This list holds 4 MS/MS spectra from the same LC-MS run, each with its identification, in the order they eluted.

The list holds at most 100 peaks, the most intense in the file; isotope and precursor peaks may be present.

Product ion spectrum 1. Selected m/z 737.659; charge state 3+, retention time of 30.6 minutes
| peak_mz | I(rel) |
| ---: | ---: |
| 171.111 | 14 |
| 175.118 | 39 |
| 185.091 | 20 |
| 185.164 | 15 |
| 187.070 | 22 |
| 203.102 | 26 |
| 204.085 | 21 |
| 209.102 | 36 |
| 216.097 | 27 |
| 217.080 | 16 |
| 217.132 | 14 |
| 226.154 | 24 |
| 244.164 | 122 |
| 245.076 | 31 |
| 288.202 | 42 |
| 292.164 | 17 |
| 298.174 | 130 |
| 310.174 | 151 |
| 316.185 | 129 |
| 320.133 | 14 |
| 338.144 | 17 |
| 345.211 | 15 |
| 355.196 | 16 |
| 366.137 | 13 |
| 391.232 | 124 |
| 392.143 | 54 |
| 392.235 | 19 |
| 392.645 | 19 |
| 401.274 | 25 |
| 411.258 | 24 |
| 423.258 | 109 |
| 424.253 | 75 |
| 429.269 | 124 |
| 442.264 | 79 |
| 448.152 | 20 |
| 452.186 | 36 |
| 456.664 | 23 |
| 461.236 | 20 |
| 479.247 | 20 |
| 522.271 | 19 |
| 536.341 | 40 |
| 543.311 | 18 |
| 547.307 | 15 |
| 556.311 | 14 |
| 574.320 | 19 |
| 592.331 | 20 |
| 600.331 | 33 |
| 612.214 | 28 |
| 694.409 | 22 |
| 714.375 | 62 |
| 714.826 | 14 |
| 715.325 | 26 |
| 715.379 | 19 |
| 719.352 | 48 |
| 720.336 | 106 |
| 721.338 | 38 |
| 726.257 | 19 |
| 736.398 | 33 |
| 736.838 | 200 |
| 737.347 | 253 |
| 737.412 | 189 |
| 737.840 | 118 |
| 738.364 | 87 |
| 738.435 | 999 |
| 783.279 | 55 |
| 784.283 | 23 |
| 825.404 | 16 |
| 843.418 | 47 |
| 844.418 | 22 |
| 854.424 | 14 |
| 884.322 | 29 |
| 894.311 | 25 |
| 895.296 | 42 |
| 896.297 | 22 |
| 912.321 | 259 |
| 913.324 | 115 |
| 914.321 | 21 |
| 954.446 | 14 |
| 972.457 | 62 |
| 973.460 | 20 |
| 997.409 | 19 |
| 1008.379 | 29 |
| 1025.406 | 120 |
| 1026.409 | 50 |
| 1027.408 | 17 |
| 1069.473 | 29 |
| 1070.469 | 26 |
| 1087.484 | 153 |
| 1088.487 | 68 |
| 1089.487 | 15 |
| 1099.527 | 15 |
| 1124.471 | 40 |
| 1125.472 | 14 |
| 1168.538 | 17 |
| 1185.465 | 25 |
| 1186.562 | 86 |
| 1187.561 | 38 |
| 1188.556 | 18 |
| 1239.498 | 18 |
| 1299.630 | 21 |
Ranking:
1. HAENC[+57.0215]NGEIVDEENGTPTPK (high, 99%)
Fragment annotation: 187.070 internal GE, 209.102 b2, 217.080 internal DE-CO, 226.154 y2-H2O, 244.164 y2, 245.076 internal DE, 320.133 b3-H2O, 338.144 b3, 345.211 y3, 392.143 b7++, 392.645 b7++ iso1, 424.253 y4-H2O, 442.264 y4, 448.152 b8-NH3++, 452.186 b4, 456.664 b8++, 543.311 y5, 600.331 y6, 612.214 b5, 714.375 y7, 715.379 y7 iso1, 726.257 b6, 783.279 b7, 784.283 b7 iso1, 825.404 y8-H2O, 843.418 y8, 844.418 y8 iso1, 884.322 a8, 894.311 b8-H2O, 895.296 b8-NH3, 896.297 b8-NH3 iso1, 912.321 b8, 913.324 b8 iso1, 914.321 b8 iso2, 954.446 y9-H2O, 972.457 y9, 973.460 y9 iso1, 997.409 a9, 1008.379 b9-NH3, 1025.406 b9, 1026.409 b9 iso1, 1027.408 b9 iso2, 1069.473 y10-H2O, 1070.469 y10-H2O iso1, 1087.484 y10, 1088.487 y10 iso1, 1089.487 y10 iso2, 1124.471 b10, 1125.472 b10 iso1, 1168.538 y11-H2O, 1186.562 y11, 1187.561 y11 iso1, 1188.556 y11 iso2, 1239.498 b11, 1299.630 y12

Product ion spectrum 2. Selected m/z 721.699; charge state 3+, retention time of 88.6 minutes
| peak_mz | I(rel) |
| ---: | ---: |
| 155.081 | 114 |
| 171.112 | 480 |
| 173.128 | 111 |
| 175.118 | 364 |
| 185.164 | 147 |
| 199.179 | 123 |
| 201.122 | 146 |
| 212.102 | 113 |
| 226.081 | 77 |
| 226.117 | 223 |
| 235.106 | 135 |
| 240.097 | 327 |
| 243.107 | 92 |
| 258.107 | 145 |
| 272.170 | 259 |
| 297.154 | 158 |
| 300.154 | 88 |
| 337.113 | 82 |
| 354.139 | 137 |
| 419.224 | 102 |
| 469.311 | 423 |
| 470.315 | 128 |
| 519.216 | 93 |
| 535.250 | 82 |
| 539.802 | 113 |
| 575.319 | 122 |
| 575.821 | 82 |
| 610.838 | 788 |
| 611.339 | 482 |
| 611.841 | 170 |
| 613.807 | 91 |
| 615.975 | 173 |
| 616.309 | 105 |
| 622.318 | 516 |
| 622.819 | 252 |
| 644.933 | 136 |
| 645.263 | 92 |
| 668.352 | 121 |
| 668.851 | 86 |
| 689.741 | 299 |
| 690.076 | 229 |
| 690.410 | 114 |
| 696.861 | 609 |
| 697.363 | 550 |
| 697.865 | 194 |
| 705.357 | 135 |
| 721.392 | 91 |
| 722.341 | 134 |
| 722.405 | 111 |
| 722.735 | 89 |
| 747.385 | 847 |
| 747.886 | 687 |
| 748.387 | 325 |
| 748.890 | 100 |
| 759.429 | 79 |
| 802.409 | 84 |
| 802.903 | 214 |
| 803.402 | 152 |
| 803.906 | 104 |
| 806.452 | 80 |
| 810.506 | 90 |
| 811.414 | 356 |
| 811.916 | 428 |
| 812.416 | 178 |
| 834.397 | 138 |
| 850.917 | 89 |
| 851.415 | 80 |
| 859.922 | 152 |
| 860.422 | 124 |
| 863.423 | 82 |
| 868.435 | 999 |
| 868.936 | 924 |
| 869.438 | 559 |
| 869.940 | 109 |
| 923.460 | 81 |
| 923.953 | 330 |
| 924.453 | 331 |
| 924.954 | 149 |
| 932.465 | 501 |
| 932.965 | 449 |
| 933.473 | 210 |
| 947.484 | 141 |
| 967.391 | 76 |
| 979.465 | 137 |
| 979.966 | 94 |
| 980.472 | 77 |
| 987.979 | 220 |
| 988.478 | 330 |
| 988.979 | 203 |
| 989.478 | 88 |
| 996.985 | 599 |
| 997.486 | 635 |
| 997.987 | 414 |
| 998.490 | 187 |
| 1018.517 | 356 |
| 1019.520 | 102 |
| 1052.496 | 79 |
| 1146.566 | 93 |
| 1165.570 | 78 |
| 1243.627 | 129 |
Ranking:
1. AVEQNQTGDAAYREALSLAR (high, 99%)
Fragment annotation: 171.112 b2, 173.128 internal LS-CO, 175.118 y1, 201.122 internal LS, 235.106 internal AY, 240.097 internal EQ-H2O, 243.107 internal QN, 258.107 internal EQ, 300.154 b3, 539.802 y9++, 575.319 y10++, 575.821 y10++ iso1, 610.838 y11++, 611.339 y11++ iso1, 611.841 y11++ iso2, 668.352 y12++, 668.851 y12++ iso1, 696.861 y13++, 697.363 y13++ iso1, 697.865 y13++ iso2, 747.385 y14++, 747.886 y14++ iso1, 748.387 y14++ iso2, 748.890 y14++ iso3, 759.429 y7, 802.409 y15-H2O++, 802.903 y15-NH3++, 803.402 y15-NH3++ iso1, 803.906 y15-NH3++ iso2, 811.414 y15++, 811.916 y15++ iso1, 812.416 y15++ iso2, 859.922 y16-NH3++, 860.422 y16-NH3++ iso1, 868.435 y16++, 868.936 y16++ iso1, 869.438 y16++ iso2, 869.940 y16++ iso3, 923.460 y17-H2O++, 923.953 y17-NH3++, 924.453 y17-NH3++ iso1, 924.954 y17-NH3++ iso2, 932.465 y17++, 932.965 y17++ iso1, 933.473 y17++ iso2, 987.979 y18-H2O++, 988.478 y18-NH3++, 988.979 y18-NH3++ iso1, 989.478 y18-NH3++ iso2, 996.985 y18++, 997.486 y18++ iso1, 997.987 y18++ iso2, 998.490 y18++ iso3

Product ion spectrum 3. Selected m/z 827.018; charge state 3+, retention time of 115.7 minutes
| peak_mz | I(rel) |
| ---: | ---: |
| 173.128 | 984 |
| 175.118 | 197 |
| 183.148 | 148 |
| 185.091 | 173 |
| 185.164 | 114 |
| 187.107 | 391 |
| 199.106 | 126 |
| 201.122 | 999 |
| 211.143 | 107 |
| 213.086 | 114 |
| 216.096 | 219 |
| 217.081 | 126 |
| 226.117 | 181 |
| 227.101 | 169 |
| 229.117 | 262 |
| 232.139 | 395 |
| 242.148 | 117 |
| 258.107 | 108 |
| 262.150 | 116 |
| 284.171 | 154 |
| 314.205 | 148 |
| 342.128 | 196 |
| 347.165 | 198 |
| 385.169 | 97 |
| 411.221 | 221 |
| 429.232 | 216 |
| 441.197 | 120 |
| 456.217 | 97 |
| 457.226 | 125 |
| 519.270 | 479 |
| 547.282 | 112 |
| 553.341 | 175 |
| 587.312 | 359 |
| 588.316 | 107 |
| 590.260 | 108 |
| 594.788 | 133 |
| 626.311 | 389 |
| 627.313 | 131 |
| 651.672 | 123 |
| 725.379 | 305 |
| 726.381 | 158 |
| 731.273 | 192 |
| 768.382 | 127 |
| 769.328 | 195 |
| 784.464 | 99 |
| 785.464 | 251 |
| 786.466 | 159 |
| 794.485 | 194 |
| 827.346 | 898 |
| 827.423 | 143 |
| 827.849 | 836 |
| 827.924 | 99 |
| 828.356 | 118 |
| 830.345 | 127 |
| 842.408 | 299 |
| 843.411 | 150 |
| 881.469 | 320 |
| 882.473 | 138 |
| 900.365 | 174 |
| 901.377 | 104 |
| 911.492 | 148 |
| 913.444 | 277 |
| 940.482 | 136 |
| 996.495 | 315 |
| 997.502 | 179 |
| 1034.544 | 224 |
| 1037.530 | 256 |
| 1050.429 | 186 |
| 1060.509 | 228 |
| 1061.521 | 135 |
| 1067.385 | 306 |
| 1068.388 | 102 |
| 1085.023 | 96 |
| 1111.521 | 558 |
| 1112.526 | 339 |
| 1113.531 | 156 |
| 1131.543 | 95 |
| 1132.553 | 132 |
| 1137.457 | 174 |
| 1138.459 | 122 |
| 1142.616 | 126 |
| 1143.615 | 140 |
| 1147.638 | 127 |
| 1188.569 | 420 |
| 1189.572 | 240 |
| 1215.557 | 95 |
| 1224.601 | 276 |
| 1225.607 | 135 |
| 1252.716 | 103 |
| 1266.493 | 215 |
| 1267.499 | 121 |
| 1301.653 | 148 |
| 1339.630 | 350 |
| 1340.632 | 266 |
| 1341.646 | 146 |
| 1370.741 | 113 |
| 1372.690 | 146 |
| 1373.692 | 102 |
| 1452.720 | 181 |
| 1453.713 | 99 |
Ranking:
1. DVPEDVAQEMVESGYVC[+57.0215]DGDHK (fairly high, 90%)
Fragment annotation: 187.107 a2, 284.171 y2, 441.197 b4, 456.217 y4, 731.273 y6, 830.345 y7, 1050.429 y9, 1137.457 y10, 1138.459 y10 iso1, 1266.493 y11, 1267.499 y11 iso1
Likely co-fragmented peptide: SILDLDDGVVSQTYK/2 at m/z 826.92, with 201.122 b2, 314.205 b3, 411.221 y3, 429.232 b4, 626.311 y5, 725.379 y6, 881.469 y8, 996.495 y9, 1111.521 y10, 1224.601 y11, 1339.630 y12, 1452.720 y13

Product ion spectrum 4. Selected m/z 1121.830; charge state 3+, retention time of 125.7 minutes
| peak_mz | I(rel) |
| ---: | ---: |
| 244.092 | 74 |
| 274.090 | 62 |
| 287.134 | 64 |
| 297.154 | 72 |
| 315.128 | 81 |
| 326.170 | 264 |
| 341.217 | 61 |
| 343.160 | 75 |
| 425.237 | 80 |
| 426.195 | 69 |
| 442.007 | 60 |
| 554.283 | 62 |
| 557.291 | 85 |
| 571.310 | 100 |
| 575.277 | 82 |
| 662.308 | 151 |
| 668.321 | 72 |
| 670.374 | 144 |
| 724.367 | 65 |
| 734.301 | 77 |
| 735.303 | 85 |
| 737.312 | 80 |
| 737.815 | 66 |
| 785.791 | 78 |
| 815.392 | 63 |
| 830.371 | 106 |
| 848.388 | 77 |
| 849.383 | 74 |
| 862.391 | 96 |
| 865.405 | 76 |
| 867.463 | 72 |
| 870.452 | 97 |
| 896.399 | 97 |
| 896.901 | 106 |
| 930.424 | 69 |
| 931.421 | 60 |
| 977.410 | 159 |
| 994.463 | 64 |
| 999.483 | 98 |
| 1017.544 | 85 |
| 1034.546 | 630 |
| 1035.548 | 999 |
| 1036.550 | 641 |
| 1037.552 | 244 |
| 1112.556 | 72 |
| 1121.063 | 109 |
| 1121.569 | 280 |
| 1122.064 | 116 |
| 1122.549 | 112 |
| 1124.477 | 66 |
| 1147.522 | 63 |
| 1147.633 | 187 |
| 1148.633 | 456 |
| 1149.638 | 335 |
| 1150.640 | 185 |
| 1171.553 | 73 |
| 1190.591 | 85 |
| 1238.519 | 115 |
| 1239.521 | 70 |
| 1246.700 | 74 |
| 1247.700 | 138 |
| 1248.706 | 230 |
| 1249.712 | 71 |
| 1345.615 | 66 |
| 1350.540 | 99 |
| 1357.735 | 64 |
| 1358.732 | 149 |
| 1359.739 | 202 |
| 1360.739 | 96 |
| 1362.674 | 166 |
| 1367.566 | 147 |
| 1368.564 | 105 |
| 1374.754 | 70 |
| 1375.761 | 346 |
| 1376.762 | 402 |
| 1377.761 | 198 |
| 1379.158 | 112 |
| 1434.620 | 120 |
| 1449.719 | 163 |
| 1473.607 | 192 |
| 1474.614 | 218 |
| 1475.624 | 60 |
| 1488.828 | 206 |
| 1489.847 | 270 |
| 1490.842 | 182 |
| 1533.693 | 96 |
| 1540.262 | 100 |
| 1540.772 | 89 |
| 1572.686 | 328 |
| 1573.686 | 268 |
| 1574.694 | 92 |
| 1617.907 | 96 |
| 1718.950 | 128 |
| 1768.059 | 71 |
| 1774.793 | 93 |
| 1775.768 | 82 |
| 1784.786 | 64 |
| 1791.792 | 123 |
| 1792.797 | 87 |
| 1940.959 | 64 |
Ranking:
1. AVKEEIAEEEDDDVPDLVENFDEASKNEAN (high, 98%)
Fragment annotation: 315.128 y3-H2O, 326.170 internal PDL, 343.160 internal VEN, 425.237 internal VPDL, 554.283 internal PDLVE, 557.291 b5, 575.277 y5, 662.308 y6, 668.321 internal PDLVEN, 670.374 b6, 737.312 b13++, 737.815 b13++ iso1, 862.391 y8, 870.452 b8, 896.399 y16++, 896.901 y16++ iso1, 977.410 y9, 999.483 b9, 1124.477 y10, 1238.519 y11, 1239.521 y11 iso1, 1350.540 y12-NH3, 1367.566 y12, 1368.564 y12 iso1, 1473.607 b13, 1474.614 b13 iso1, 1475.624 b13 iso2, 1572.686 b14, 1573.686 b14 iso1, 1574.694 b14 iso2, 1791.792 y16, 1792.797 y16 iso1

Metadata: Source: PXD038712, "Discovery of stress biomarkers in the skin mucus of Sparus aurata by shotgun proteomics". The biological material was derived from Sparus aurata. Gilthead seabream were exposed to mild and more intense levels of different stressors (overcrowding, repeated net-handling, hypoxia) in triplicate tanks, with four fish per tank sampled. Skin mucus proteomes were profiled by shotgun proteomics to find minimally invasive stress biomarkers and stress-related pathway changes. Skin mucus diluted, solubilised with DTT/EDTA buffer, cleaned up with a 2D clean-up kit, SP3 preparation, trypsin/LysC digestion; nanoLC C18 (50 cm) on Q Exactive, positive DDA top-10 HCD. Conditions of this sample: material: skin mucus; treatment: hypoxia. Digest: trypsin. Acquired on Q Exactive.